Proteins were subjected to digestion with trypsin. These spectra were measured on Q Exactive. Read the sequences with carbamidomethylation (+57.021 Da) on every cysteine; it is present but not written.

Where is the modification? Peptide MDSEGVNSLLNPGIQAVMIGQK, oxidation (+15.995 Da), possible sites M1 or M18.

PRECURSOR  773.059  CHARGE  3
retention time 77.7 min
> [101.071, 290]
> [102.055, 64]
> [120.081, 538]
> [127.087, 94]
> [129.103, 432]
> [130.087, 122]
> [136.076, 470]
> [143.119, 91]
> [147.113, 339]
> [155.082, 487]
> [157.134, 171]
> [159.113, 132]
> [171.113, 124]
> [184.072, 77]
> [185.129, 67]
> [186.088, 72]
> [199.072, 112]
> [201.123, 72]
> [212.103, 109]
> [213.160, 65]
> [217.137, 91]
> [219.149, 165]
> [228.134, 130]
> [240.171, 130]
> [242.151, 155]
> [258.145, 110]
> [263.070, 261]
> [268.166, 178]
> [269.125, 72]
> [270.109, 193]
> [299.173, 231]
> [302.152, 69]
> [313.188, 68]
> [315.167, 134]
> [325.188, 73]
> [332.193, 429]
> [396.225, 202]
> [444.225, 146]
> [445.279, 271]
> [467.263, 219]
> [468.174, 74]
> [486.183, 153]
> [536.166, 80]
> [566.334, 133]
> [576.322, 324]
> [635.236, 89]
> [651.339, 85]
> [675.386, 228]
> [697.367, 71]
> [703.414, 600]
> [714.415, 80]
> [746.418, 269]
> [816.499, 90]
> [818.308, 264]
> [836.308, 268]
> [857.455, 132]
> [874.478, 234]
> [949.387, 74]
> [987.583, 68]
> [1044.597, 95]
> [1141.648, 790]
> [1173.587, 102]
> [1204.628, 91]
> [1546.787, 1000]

Evidence: y5 at 576.322, y7 at 746.418 and y11 at 1141.648. Fits M1. Does not fit M18. The site is M1, that is, M[Oxidation]DSEGVNSLLNPGIQAVMIGQK.

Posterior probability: 0.99
Annotated peaks: {"101.071": "imm. Q", "102.055": "imm. E", "129.103": "y1-H2O", "130.087": "y1-NH3", "147.113": "y1", "199.072": "b2-CH4SO", "258.145": "y2-NH3", "263.070": "b2", "268.166": "internal-PGI", "269.125": "internal-NPG", "299.173": "internal-GIQ", "302.152": "internal-AVM", "313.188": "internal-IQA", "315.167": "y3-NH3", "325.188": "internal-LNP", "332.193": "y3", "396.225": "internal-PGIQ", "445.279": "y4", "467.263": "internal-PGIQA", "536.166": "b5", "566.334": "internal-PGIQAV", "576.322": "y5", "635.236": "b6", "675.386": "y6", "746.418": "y7", "818.308": "b8-H2O", "836.308": "b8", "857.455": "y8-NH3", "874.478": "y8", "949.387": "b9", "987.583": "y9", "1044.597": "y10", "1141.648": "y11"}